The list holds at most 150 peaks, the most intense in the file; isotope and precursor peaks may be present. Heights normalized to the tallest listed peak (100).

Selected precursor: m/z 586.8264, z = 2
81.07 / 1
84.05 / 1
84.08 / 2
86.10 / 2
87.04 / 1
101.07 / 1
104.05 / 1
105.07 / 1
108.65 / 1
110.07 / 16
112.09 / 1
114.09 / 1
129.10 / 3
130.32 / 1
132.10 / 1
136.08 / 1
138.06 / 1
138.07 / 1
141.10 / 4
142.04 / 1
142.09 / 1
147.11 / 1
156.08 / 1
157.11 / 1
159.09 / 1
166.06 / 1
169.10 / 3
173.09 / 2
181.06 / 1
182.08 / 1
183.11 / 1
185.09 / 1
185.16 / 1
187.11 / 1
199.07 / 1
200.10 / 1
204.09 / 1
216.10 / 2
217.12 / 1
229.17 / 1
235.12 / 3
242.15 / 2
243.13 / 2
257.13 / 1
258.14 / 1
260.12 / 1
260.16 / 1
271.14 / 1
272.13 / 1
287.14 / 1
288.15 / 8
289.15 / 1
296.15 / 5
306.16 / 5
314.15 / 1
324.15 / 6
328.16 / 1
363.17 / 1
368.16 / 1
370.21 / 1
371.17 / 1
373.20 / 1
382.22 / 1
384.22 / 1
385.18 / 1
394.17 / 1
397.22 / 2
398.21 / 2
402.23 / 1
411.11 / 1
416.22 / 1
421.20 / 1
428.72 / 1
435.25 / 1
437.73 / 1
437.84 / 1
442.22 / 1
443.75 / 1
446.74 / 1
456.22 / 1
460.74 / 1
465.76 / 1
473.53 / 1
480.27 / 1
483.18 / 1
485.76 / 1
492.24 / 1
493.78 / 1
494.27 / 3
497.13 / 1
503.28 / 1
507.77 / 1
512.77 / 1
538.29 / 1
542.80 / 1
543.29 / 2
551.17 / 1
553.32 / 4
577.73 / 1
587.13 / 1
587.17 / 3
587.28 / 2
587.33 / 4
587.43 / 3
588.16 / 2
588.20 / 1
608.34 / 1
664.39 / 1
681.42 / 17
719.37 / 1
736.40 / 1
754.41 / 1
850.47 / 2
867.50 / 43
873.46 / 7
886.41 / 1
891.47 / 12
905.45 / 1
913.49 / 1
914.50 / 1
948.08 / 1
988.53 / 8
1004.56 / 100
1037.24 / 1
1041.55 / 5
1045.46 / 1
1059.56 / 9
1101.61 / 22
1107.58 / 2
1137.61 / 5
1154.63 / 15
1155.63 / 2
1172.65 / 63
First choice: APHWKRHQL
Match probability: 99%
Mass error: +1.7 ppm
Share of listed intensity explained: 71%
Bonds covered: 8 of 8
Species: Homo sapiens
Measured neutral mass: 1171.638 Da
Assignments:
84.05	Q-NH3 immonium
84.08	K-NH3 immonium
86.10	L/I immonium
101.07	Q immonium
110.07	H immonium
112.09	R-NH3 immonium
114.09	y1-H2O
132.10	y1
141.10	a2
159.09	W immonium
169.10	b2
235.12	internal PH
242.15	y2-H2O
243.13	y2-NH3
260.16	y2
288.15	b3-H2O
289.15	b3-H2O iso1
296.15	internal HW-CO
306.16	b3
324.15	internal HW
397.22	y3
421.20	internal PHW
492.24	b4
494.27	y7-NH3 2+
512.77	b8-NH3 2+
542.80	y8-NH3 2+
553.32	y4
608.34	internal HWKR
664.39	y5-NH3
681.42	y5
850.47	y6-NH3
867.50	y6
913.49	b7
914.50	b7 iso1
1004.56	y7
1041.55	b8
1101.61	y8
1172.65	precursor

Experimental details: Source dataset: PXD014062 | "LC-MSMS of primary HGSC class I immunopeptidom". Origin (species): Homo sapiens. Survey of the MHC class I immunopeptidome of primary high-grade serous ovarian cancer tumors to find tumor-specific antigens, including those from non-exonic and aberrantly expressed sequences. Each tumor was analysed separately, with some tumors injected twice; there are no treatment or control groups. Tumor homogenized in CHAPS lysis buffer; MHC class I peptides immunoprecipitated with W6/32 antibody beads, dried; nano-LC C18 56-min gradient on Q Exactive HF, data-dependent top-20 MS/MS. The peptides went into the measurement without being digested by a protease. Acquired on Q Exactive HF.